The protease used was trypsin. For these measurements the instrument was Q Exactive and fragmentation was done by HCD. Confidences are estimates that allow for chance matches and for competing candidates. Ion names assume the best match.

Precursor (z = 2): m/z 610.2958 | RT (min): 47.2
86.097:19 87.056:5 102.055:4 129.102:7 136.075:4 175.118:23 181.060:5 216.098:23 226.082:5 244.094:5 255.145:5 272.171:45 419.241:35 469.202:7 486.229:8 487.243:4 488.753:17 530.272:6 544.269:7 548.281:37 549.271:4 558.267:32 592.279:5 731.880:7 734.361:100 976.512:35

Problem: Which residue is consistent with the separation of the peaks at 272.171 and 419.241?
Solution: The gap is 147.070, which matches phenylalanine (F), residue mass 147.068.

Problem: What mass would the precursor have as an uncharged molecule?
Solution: Computed: 1218.577 Da. Method: (m/z − 1.00728) × 2.

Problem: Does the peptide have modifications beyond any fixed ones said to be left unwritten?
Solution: Yes, it is modified: a diglycine remnant of ubiquitin on K3.

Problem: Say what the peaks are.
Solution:
mz,ion
734.36,y5
272.17,y2
548.28,y4
419.24,y3
558.27,int. EK(+114.04)W
175.12,y1
216.10,a2
488.75,y6^2+
486.23,b3
469.20,b3-NH3
544.27,y7-H2O^2+
530.27,y4-H2O
255.15,y2-NH3
87.06,a1
244.09,b2
226.08,b2-H2O
102.06,imm(E)

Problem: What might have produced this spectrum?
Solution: NEK(+114.04)WEFPR
Confidence in the match: confident